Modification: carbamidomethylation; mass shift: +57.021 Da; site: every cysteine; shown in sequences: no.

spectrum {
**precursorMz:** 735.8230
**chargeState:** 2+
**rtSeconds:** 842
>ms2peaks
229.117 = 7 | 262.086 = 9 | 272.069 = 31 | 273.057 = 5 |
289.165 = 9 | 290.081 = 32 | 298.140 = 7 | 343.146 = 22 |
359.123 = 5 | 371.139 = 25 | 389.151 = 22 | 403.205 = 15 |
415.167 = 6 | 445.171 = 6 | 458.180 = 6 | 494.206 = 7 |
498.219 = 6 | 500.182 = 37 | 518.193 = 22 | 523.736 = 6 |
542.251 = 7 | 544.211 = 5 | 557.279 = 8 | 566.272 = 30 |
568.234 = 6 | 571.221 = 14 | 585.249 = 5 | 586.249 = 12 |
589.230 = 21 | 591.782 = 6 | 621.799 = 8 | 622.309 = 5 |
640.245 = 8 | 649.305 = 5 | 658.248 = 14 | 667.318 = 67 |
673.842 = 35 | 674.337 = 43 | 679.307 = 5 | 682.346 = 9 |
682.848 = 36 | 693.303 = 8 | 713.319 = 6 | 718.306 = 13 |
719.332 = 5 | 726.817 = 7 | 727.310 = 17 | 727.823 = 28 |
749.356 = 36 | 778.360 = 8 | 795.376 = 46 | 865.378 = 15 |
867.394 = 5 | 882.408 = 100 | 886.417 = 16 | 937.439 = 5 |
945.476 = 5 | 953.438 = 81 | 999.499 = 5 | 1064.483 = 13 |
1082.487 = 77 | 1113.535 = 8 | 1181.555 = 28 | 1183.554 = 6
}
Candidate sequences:
* ECVEASQTYNNR, confident
Precursor error: +7.4 ppm; Intensity explained: 63%; Neutral mass: 1469.631 Da; Order taken from the database: E1-C2, N11-R12
Fragment matches:
* 289.17 = y2
* 403.21 = y3
* 566.27 = y4
* 667.32 = y5
* 795.38 = y6
* 882.41 = y7
* 953.44 = y8
* 1082.49 = y9
* 1181.56 = y10
* 290.08 = b2
* 389.15 = b3
* 518.19 = b4
* 589.23 = b5
* 649.31 = y5-H2O
* 865.38 = y7-NH3
* 1064.48 = y9-H2O
* 272.07 = b2-H2O
* 371.14 = b3-H2O
* 500.18 = b4-H2O
* 571.22 = b5-H2O
* 658.25 = b6-H2O
* 262.09 = a2
* 726.82 = prec-H2O²⁺
* 727.31 = prec-NH3²⁺
* 229.12 = internal-VE

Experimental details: This sample is of Adineta vaga origin. Proteins were cut into peptides with trypsin. For these measurements the instrument was timsTOF Pro.